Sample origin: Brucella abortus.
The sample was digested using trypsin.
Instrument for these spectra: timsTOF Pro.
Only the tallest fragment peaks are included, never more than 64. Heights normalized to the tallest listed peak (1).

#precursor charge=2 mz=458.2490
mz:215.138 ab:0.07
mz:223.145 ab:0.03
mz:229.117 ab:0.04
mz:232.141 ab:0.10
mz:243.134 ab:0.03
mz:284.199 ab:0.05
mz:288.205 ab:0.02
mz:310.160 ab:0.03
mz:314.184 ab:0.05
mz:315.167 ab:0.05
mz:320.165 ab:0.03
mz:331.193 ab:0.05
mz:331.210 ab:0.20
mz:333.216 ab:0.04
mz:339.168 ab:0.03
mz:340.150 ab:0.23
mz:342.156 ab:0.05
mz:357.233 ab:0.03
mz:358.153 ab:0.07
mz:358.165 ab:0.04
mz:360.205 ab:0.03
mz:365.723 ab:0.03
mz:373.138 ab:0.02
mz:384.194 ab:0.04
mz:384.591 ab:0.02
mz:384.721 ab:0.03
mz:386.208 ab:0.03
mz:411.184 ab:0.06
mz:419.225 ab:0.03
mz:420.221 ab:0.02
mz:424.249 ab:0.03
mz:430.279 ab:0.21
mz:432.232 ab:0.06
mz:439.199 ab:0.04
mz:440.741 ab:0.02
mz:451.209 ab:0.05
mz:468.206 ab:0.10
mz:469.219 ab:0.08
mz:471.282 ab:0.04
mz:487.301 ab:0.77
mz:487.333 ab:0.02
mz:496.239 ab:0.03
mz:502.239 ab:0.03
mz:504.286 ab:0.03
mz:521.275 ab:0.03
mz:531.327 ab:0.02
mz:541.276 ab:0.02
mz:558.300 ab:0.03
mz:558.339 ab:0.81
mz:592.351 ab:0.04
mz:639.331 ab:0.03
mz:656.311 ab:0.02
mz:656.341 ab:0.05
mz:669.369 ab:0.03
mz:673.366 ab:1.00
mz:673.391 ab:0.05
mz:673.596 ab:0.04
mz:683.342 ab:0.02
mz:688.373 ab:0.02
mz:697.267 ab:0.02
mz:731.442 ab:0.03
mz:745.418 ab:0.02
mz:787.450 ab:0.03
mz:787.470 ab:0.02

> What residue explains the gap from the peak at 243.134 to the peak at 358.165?
The step is 115.031; aspartate (D) has residue mass 115.027 and matches it.

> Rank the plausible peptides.
ELDAGVVGR (0.99)

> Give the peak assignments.
y2 = 232.141, y3 = 331.210, y4 = 430.279, y5 = 487.301, y6 = 558.339, y7 = 673.366, b2 = 243.134, b3 = 358.165, y3-NH3 = 314.184, y7-NH3 = 656.341, y8-H2O++ = 384.721, b3-H2O = 340.150, b5-H2O = 468.206, a2 = 215.138, internal-LD = 229.117

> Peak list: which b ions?
b2 and b3.

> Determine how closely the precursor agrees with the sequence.
A theoretical m/z of 458.2483 puts the error at +1.4 ppm.

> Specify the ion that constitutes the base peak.
Peak at m/z 673.366, assigned y7: the last 7 residues (DAGVVGR), charge 1+.

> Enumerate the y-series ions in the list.
y2, y3, y4, y5, y6 and y7.